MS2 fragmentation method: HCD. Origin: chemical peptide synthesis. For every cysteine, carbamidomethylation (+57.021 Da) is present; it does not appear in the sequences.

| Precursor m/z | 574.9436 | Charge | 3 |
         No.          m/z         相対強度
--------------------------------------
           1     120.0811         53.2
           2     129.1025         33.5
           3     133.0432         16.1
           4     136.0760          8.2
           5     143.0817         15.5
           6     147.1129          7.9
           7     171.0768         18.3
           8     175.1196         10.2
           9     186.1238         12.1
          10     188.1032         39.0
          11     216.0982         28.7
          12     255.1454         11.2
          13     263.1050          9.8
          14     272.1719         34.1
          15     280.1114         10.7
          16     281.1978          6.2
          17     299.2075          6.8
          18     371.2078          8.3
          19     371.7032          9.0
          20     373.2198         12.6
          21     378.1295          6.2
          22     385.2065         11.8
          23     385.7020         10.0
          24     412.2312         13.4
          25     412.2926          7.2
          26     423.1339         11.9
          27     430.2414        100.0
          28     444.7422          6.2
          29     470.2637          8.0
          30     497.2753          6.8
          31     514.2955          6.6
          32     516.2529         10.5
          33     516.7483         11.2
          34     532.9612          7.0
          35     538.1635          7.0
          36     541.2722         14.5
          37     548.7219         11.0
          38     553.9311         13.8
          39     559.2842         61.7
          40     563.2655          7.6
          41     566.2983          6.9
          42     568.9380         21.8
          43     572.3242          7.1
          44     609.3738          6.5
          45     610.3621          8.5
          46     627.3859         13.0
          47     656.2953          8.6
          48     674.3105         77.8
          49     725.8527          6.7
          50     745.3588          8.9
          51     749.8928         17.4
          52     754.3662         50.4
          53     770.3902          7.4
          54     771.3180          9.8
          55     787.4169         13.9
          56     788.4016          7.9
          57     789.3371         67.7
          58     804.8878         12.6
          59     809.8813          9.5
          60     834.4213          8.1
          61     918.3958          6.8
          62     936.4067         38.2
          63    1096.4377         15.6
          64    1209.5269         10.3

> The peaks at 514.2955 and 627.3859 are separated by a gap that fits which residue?
Gap: 113.0904 | Match: leucine or isoleucine (L/I) | Residue mass: 113.0841

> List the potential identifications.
{"NTGKLLCFDDEGTPR": "firm, 99%"}

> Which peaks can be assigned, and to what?
mz,ion
120.08,imm F
133.04,imm C(cam)
175.12,y1
186.12,int(GK)
188.10,a2
216.10,b2
255.15,y2-NH3
263.11,int(FD)
272.17,y2
299.21,int(GKL)
373.22,y3
378.13,int(FDD)
385.21,b7-H2O(2+)
412.23,y4-H2O
412.29,int(GKLL)
423.13,int(CFD)
430.24,y4
497.28,b5-NH3
514.30,b5
516.25,b9-H2O(2+)
516.75,b9-NH3(2+)
538.16,int(CFDD)
541.27,y5-H2O
548.72,y9(2+)
559.28,y5
568.94,precursor-H2O(3+)
609.37,b6-H2O
610.36,b6-NH3
627.39,b6
656.30,y6-H2O
674.31,y6
725.85,y12(2+)
745.36,y13-H2O(2+)
754.37,y13(2+)
770.39,b7-NH3
787.42,b7
789.34,y7
804.89,y14(2+)
918.40,y8-H2O
936.41,y8
1096.44,y9
1209.53,y10